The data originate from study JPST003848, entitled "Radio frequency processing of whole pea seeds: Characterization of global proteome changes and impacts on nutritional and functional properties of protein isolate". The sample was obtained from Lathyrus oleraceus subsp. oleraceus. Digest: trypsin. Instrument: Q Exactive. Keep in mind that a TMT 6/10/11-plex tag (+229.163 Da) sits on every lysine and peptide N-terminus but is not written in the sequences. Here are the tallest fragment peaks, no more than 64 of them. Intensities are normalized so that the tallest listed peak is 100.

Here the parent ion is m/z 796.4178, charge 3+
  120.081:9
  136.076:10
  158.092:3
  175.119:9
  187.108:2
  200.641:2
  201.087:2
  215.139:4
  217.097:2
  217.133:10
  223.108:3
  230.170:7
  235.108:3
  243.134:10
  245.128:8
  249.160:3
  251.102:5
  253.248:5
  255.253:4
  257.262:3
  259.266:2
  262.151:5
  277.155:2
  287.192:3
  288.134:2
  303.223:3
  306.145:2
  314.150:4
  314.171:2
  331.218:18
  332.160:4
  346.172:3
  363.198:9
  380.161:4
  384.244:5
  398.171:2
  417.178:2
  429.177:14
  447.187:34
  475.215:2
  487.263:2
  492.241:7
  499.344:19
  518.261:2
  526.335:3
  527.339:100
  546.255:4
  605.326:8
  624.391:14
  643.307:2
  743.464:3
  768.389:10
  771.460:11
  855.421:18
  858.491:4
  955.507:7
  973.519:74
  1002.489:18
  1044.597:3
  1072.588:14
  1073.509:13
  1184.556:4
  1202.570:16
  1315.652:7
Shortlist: {"TPVPFSDVIEAFSYLETSR": "99%"}
PTMs: only the fixed ones
Formula: C107[13C]4H168N23[15N]O34
Theoretical neutral mass: 2386.2259 Da
Error: +2.4 ppm
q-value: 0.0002
Source protein: Enoyl reductase (ER) domain-containing protein (KIW84_012628, A0A9D5BI80)
Organism: Pisum sativum
Residues the ladder does not order: P2-V3, E10-A11
Ion assignments: imm F at 120.081, imm Y at 136.076, y1-NH3 at 158.092, y1 at 175.119, int. EA at 201.087, int. IE-CO at 215.139, int. FS-H2O at 217.097, int. SY-CO at 223.108, cleaved tag at 230.170, int. FS at 235.108, int. IE at 243.134, y2-NH3 at 245.128, int. YL-CO at 249.160, int. SY at 251.102, y2 at 262.151, int. YL at 277.155, int. AFS-H2O at 288.134, a1 at 303.223, int. AFS at 306.145, int. PFS-H2O at 314.150, int. IEA at 314.171, b1 at 331.218, int. PFS at 332.160, y3-NH3 at 346.172, y3 at 363.198, int. FSY-H2O at 380.161, int. FSY at 398.171, int. PFSD at 447.187, y4-NH3 at 475.215, y4 at 492.241, a3 at 499.344, b3 at 527.339, int. PFSDV at 546.255, y5 at 605.326, b4 at 624.391, int. PVPFSD at 643.307, a5 at 743.464, y6 at 768.389, b5 at 771.460, y7 at 855.421, b6 at 858.491, b7-H2O at 955.507, b7 at 973.519, y8 at 1002.489, a8 at 1044.597, b8 at 1072.588, y10-H2O at 1184.556, y10 at 1202.570, y11 at 1315.652